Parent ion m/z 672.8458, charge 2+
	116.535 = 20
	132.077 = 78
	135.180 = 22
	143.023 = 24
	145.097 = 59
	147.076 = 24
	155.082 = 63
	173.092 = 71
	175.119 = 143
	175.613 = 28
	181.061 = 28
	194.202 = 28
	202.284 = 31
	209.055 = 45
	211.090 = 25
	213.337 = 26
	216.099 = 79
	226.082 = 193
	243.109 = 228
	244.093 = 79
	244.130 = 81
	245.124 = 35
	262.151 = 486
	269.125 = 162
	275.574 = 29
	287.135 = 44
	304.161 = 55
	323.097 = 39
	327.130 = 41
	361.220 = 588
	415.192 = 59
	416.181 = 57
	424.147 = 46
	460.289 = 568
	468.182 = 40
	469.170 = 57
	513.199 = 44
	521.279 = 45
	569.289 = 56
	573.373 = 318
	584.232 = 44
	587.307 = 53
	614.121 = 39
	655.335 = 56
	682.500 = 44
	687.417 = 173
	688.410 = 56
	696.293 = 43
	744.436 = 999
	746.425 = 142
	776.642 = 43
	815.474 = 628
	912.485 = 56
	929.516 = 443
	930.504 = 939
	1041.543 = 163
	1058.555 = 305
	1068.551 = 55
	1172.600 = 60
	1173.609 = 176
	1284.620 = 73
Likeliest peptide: ATNQ[Deamidated]NAGNIVVSR - weak, 55%; ATNQN[Deamidated]AGNIVVSR - weak, 45%
Species: Homo sapiens
Neutral mass: 1343.677 Da
Fragment assignments for the leading candidate: y(7)+ = 744.44, y(8)+ = 815.47, y(3)+ = 361.22, y(4)+ = 460.29, y(2)+ = 262.15, y(9)+ = 929.52, y(5)+ = 573.37, y(10)+ = 1058.56, int(NAG) = 243.11, y(6)+ = 687.42, b(3)-H2O+ = 269.13, y(1)+ = 175.12, int(NQ[Deamidated]) = 244.09, int(TN) = 216.10, b(2)+ = 173.09, b(2)-H2O+ = 155.08, y(11)+ = 1172.60, a(2)+ = 145.10, b(4)+ = 416.18, y(9)-NH3+ = 912.49, b(6)-NH3+ = 584.23, b(5)-NH3+ = 513.20, b(3)+ = 287.14, y(2)-NH3+ = 245.12

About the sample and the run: Organism: Homo sapiens. Spectra were acquired by HCD fragmentation.